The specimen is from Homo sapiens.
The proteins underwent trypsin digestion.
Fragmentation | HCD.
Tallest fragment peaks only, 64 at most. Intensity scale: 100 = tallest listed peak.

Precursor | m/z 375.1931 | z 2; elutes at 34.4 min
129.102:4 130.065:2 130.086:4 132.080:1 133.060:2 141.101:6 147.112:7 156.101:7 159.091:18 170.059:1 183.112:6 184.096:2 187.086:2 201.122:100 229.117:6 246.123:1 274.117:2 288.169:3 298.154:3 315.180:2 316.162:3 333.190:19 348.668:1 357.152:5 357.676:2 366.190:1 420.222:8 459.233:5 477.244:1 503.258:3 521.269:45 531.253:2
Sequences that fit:
1. N(+0.98)ITSWK: probable, 95%
Modifications: deamidation on N1 | Molecular formula: C34H52N8O11 | Precursor error: -5.2 ppm | Source protein: Heparan sulfate 2-O-sulfotransferase 1 (HS2ST1, Q7LGA3) | Position in protein: 127-132 | Organism: Homo sapiens | Neutral mass: 748.372 Da
Annotation: 147.112 = y1, 333.190 = y2, 420.222 = y3, 521.269 = y4, 229.117 = b2, 129.102 = y1-H2O, 130.086 = y1-NH3, 315.180 = y2-H2O, 316.162 = y2-NH3, 503.258 = y4-H2O, 201.122 = a2, 366.190 = precursor-H2O^2+, 246.123 = internal-SW-CO, 274.117 = internal-SW, 159.091 = immonium W